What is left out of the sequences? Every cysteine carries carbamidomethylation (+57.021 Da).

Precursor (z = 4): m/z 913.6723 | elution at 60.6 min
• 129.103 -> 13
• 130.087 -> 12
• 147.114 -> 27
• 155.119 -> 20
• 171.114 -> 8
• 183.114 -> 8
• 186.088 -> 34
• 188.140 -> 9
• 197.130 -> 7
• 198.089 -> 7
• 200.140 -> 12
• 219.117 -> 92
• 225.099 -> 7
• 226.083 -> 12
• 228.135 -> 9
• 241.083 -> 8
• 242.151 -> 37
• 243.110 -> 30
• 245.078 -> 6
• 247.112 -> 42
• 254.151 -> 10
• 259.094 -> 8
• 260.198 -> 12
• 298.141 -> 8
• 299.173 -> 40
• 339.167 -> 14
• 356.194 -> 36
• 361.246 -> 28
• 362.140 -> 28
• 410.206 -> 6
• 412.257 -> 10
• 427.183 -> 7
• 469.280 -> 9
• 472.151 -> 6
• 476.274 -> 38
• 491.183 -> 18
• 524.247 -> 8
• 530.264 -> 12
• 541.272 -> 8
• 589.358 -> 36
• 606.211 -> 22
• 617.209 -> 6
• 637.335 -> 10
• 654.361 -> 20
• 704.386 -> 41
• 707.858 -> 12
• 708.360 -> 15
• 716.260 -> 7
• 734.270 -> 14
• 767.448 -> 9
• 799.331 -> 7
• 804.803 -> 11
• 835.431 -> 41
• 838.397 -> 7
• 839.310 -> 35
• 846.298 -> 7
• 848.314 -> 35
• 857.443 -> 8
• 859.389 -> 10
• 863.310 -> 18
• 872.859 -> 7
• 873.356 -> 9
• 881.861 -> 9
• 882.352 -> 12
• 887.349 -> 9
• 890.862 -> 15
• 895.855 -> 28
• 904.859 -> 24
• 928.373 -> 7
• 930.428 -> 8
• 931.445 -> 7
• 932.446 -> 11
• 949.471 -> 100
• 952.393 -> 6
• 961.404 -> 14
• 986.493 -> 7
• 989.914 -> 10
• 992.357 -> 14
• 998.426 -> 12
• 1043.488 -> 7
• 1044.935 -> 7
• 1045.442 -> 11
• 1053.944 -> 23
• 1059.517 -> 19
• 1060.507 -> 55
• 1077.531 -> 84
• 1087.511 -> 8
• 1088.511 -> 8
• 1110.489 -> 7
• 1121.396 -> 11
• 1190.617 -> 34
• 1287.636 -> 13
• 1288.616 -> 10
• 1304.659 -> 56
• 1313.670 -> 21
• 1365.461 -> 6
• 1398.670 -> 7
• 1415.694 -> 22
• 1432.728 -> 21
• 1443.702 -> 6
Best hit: M(ox)VDEDQEEEEDKDSILGQIQNLQNMDLDTIK (prob. 99%)
Chemical formula: C149H243N39O63S2
Calculated mass: 3650.6451 Da
Precursor mass error: +4.1 ppm
Source protein: Complexin-4 (CPLX4, Q7Z7G2)
Residues: 109-139
Peak assignments:
949.47	y8+
219.12	a2+
1077.53	y9+
1304.66	y11+
1060.51	y9-NH3+
247.11	b2+
835.43	y7+
704.39	y6+
299.17	internal LGQ
476.27	y4+
242.15	internal QI
589.36	y5+
356.19	internal IQN
839.31	b14-H2O++
848.31	b14++
186.09	internal GQ
1190.62	y10+
243.11	internal QN
362.14	b3+
361.25	y3+
895.86	b15-H2O++
147.11	y1+
904.86	b15++
1053.94	b18++
1415.69	y12-NH3+
606.21	b5+
1432.73	y12+
1059.52	y9-H2O+
863.31	b7+
491.18	b4+
708.36	y12-H2O++ 13C
992.36	b8+
734.27	b6+
961.40	b16++
129.10	y1-H2O+
1287.64	y11-NH3+
707.86	y12-H2O++
260.20	y2+
130.09	y1-NH3+
200.14	internal NL-CO
530.26	y9-H2O++
804.80	b13++
1045.44	b18-H2O++ 13C
1121.40	b9+
932.45	y8-NH3+
412.26	internal ILGQ
989.91	b17++
228.14	internal NL
469.28	internal IQNL
183.11	b2-CH4SO+
241.08	internal EE-H2O
298.14	b3-CH4SO+
259.09	internal EE
171.11	internal LG
716.26	b6-H2O+
1110.49	b19++
1044.94	b18-H2O++
427.18	b4-CH4SO+
952.39	b16-H2O++
245.08	internal DE
1365.46	b11+

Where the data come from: This sample is of Homo sapiens origin. Proteins were proteolysed with trypsin. Precursors were fragmented using HCD.